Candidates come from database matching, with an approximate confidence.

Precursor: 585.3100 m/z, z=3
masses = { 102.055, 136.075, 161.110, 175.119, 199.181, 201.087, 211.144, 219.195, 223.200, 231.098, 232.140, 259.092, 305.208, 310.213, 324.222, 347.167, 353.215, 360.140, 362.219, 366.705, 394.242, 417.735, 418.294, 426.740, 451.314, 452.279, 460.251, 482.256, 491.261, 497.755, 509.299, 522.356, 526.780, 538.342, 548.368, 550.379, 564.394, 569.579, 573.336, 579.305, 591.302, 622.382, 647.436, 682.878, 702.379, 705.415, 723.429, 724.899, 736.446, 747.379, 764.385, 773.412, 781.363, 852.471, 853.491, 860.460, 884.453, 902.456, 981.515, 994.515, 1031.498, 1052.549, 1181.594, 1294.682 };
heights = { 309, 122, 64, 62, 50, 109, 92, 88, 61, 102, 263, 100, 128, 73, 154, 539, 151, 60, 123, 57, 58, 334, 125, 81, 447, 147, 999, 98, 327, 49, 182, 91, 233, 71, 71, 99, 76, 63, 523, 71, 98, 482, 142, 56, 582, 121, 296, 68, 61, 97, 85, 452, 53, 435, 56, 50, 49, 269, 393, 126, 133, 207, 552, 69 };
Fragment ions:
175.119,y1+ +R
232.140,y2+ +G
347.167,y3+ +N(+0.98)
460.251,y4+ +I
573.336,y5+ +I
702.379,y6+ +E
773.412,y7+ +A
902.456,y8+ +E
1031.498,y9+ +E
452.279,b1+ +(+304.21)-F
509.299,b2+ +G
622.382,b3+ +L
723.429,b4+ +T
852.471,b5+ +E
981.515,b6+ +E
1052.549,b7+ +A
1181.594,b8+ +E
1294.682,b9+ +I
884.453,y8-H2O+
705.415,b4-H2O+
579.305,precursor-H2O+++
201.087,internal-EA
231.098,internal-TE
259.092,internal-EE
360.140,internal-TEE
102.055,Imm-E
Top candidate: (+304.21)-FGLTEEAEIIN(+0.98)GR (99%)
Mods: an iTRAQ 8-plex tag on the N-terminus and deamidation on N11; Formula: C70[13C]7H124N19[15N]O26; Calculated monoisotopic mass: 1752.9201 Da; Precursor error: -6.8 ppm; Share of listed intensity explained: 64%; Bonds covered: 12 of 12; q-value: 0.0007; Taxon: Phaeodactylum tricornutum

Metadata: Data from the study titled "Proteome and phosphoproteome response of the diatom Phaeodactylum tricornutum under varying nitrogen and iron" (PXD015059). This one is from Phaeodactylum tricornutum. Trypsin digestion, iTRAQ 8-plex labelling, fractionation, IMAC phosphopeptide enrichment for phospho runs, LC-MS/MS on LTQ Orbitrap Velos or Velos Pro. Enzymatic digestion was performed using trypsin. The spectra were recorded on LTQ Orbitrap Velos.